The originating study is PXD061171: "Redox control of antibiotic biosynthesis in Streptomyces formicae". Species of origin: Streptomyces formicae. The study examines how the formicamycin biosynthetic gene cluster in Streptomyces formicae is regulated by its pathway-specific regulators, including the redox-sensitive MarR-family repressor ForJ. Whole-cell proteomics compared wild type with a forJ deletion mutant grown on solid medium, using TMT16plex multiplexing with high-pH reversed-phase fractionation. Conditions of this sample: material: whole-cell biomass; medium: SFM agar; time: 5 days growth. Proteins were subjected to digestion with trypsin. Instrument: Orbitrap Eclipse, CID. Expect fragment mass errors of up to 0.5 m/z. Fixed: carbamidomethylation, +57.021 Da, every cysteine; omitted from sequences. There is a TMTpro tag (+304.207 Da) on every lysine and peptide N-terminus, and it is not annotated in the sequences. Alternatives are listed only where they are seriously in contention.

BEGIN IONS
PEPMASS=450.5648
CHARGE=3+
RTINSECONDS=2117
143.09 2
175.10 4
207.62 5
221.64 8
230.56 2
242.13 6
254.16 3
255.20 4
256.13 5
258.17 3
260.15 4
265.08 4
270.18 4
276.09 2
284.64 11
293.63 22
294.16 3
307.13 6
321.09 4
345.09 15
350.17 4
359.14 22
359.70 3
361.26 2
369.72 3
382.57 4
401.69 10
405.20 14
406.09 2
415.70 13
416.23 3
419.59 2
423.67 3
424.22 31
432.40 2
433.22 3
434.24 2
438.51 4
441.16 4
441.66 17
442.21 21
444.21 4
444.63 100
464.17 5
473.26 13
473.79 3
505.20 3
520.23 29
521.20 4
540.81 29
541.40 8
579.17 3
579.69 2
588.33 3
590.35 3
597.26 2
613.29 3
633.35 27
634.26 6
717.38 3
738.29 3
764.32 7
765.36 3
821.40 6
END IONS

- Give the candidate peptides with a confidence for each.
  HSGMIDTER 99%

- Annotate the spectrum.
  y1 = 175.10; y3 = 405.20; y4 = 520.23; y5 = 633.35; y6 = 764.32; y7 = 821.40; b1 = 442.21; b3^2 = 293.63; b4 = 717.38; b4^2 = 359.14; b5^2 = 415.70; b6^2 = 473.26; b8^2 = 588.33; b3-H2O^2 = 284.64; precursor-H2O^3 = 444.63; y3 iso1 = 406.09; y4 iso1 = 521.20; y5 iso1 = 634.26; y6 iso1 = 765.36